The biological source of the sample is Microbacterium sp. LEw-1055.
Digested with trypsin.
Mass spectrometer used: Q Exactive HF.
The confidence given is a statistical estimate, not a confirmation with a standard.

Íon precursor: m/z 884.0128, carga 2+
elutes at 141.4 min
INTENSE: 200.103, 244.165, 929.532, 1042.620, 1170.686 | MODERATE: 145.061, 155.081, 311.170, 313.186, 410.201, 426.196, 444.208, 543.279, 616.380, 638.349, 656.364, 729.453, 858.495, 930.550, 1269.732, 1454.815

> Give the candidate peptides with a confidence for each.
GAALNAVQIAEIVAASLR
Confidence in the match: 0.99
Could also be: none

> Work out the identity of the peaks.
b3 200.103, b4 313.186, b5-NH3 410.201, y6 616.380, y7 729.453, y8 858.495, y9 929.532, y10 1042.620, y11 1170.686, y12 1269.732, y14 1454.815